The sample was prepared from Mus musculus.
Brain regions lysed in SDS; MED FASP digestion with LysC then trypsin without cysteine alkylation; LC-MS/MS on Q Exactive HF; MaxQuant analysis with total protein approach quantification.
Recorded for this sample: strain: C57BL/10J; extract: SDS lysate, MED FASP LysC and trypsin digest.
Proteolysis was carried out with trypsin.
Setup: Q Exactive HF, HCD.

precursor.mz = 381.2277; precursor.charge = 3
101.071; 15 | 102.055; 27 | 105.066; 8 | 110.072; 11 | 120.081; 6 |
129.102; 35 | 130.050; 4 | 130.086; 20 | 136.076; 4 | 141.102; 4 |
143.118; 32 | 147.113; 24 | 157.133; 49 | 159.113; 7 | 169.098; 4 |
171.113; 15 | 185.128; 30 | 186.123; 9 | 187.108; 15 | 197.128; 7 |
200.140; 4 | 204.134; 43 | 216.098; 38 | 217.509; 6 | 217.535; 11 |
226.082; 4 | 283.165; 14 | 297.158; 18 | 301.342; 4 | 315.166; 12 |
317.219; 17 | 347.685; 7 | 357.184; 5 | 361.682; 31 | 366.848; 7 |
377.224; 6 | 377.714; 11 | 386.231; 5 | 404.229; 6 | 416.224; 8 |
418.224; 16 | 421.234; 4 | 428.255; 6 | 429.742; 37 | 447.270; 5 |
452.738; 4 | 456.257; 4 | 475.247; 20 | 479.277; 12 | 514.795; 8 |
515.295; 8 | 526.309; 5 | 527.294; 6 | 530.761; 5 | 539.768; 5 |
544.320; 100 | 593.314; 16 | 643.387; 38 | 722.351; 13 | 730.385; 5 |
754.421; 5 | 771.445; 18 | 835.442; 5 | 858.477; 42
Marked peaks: y1 (147.11); y2 (204.13); y4 (447.27); y5 (544.32); y6 (643.39); y7 (771.45); y7++ (386.23); y8 (858.48); y8++ (429.74); y9++ (479.28); y10++ (514.80); b2 (185.13); y1-H2O (129.10); y1-NH3 (130.09); y2-H2O (186.12); y2-NH3 (187.11); y5-H2O (526.31); y5-NH3 (527.29); y7-NH3 (754.42); y7-H2O++ (377.22); y7-NH3++ (377.71); y8-NH3++ (421.23); a2 (157.13); internal AV-CO (143.12); internal AV (171.11); internal VP (197.13); internal SQ (216.10); internal VSQ-H2O (297.16); internal VSQ (315.17); immonium Q (101.07); y10++ isotope (515.30)
Leading candidate: LAVSQVPRSGK (99%)
Formula: C49H88N16O15; Theoretical neutral mass: 1140.6615 Da; Matched intensity: 69%; Cleavages seen: 9 of 10; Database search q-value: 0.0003; Species: Mus musculus; Observed mass: 1140.661 Da; Residues the ladder does not order: R8-S9